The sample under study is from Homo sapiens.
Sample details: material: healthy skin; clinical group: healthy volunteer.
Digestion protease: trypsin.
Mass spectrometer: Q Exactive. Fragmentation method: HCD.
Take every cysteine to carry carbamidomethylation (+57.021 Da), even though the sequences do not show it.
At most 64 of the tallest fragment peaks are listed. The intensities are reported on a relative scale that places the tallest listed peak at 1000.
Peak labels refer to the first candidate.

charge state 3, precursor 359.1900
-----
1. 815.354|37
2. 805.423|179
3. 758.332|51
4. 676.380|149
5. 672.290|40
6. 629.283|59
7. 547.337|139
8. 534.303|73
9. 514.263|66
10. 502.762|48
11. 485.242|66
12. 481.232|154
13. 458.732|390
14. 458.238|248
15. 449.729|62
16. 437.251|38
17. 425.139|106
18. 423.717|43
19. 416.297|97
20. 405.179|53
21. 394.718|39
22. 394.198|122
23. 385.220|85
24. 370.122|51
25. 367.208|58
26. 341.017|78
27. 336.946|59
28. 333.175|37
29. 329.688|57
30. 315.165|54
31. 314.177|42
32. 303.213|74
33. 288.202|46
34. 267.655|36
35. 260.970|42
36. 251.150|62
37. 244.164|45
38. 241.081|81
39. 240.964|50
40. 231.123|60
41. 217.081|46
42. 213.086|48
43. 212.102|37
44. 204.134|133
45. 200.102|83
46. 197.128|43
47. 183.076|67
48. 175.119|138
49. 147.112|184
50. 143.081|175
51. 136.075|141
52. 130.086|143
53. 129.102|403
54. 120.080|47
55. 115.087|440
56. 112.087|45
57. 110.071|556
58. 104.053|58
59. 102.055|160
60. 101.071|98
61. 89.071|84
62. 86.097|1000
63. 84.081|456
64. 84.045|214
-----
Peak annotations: 147.112 = y1 +K, 303.213 = y2 +R, 416.297 = y3 +L, 547.337 = y4 +M, 676.380 = y5 +E, 805.423 = y6 +E, 502.762 = y8^2 +AQ, 143.081 = b2 +AA, 129.102 = y1-H2O, 130.086 = y1-NH3, 329.688 = y5-H2O^2, 458.238 = y7-H2O^2, 458.732 = y7-NH3^2, 115.087 = a2, 200.102 = internal AQ, 84.045 = imm E-H2O, 84.081 = imm K-NH3, 86.097 = imm L/I, 101.071 = imm Q, 102.055 = imm E, 104.053 = imm M, 112.087 = imm R-NH3
Top hit: AAQEEMLRK [0.99]
Formula: C44H78N14O15S
Calculated monoisotopic mass: 1074.5492 Da
Bonds covered: 8 of 8
Source protein: Talin-1 (TLN1, Q9Y490)
Location: 2503-2511
Species: Homo sapiens
Observed mass: 1074.548 Da
Termini: one end was not made by the enzyme
Residues the ladder does not order: none